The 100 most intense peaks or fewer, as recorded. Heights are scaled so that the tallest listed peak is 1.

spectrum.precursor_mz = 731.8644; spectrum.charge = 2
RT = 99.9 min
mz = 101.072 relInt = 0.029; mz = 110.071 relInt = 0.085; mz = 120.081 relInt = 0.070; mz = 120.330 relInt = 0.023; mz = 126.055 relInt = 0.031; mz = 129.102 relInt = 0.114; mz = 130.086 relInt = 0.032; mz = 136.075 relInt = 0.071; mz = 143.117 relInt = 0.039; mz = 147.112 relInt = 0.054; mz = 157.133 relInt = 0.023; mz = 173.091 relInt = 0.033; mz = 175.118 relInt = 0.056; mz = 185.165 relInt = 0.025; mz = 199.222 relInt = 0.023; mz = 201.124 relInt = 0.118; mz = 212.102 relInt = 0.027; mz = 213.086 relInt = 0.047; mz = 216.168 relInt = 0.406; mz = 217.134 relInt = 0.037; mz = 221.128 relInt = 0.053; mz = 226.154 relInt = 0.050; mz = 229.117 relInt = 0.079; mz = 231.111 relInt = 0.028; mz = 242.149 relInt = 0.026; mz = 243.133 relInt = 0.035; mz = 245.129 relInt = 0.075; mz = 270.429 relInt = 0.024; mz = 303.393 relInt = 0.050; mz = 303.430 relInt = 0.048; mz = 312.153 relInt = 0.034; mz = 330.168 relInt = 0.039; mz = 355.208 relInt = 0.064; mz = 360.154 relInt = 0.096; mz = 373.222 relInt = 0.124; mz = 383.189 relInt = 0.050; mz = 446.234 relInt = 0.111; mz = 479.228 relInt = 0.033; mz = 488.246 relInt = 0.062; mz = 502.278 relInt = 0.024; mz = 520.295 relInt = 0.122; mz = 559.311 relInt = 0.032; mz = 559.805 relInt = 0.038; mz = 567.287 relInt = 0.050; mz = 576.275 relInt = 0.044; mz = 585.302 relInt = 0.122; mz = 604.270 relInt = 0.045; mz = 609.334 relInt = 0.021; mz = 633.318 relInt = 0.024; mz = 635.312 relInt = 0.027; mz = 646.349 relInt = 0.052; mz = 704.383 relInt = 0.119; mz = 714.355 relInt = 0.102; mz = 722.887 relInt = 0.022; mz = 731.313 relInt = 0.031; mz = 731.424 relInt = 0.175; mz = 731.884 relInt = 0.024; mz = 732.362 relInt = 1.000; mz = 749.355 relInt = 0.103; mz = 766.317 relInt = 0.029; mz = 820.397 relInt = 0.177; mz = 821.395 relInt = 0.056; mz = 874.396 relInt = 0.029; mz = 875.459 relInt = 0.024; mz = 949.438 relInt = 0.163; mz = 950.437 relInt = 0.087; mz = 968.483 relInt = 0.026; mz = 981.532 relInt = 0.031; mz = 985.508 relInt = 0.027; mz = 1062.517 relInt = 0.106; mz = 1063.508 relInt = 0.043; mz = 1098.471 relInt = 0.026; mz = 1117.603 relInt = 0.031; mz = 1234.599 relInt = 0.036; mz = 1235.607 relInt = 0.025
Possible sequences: {"VETALEACSLPSSR": "secure"}
Mods: none
Molecular formula: C60H103N17O23S
Calculated monoisotopic mass: 1461.7133 Da
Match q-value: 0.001
Organism: Homo sapiens
Neutral mass: 1461.714 Da
Order not fixed by the main ion series: V1-E2, P11-S13
Annotation: [(175.118, "y1+"), (201.124, "a2+"), (229.117, "b2+"), (312.153, "b3-H2O+"), (330.168, "b3+"), (383.189, "b4-H2O+"), (446.234, "y4+"), (559.311, "y5+"), (567.287, "y11++"), (646.349, "y6+"), (714.355, "b7+"), (749.355, "y7+"), (820.397, "y8+"), (821.395, "y8+ iso1"), (949.438, "y9+"), (950.437, "y9+ iso1"), (1062.517, "y10+"), (1234.599, "y12+"), (1235.607, "y12+ iso1")]

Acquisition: Organism of origin: Homo sapiens. Experimental condition: material: brain tissue; clinical group: idiopathic Parkinson's disease. Proteolysis: trypsin. Spectra were recorded on Q Exactive HF using HCD fragmentation.